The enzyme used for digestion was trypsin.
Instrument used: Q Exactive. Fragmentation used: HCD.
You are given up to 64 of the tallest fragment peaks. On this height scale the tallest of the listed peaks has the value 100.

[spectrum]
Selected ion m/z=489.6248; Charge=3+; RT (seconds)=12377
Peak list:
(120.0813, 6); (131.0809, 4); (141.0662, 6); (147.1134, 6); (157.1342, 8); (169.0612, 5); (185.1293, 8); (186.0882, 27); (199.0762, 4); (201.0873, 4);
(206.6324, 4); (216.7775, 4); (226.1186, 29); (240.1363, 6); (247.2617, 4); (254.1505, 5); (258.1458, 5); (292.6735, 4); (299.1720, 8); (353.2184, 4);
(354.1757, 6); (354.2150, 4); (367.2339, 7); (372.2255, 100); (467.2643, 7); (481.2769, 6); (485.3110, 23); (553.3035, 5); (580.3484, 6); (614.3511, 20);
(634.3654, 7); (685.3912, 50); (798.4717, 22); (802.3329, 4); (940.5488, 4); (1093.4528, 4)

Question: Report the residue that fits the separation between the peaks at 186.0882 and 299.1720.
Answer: Gap of 113.0838 observed, consistent with residue mass 113.0841 for leucine or isoleucine (L/I).

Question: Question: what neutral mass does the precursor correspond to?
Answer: The neutral mass is 1465.853 Da, from (m/z − 1.00728) × 3.

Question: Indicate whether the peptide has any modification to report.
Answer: Yes, the peptide is modified: deamidation on Q10.

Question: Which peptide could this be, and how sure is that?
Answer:
1. ANLIASVLAQ(deam)IPQK 0.99

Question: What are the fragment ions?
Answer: y1 at 147.1134, int IA-CO at 157.1342, b2-NH3 at 169.0612, int IA at 185.1293, b2 at 186.0882, int AQ(deam) at 201.0873, int PQ at 226.1186, y2-NH3 at 258.1458, b3 at 299.1720, y3-H2O at 354.2150, y3 at 372.2255, y4 at 485.3110, b6-NH3 at 553.3035, y5 at 614.3511, y6 at 685.3912, y7 at 798.4717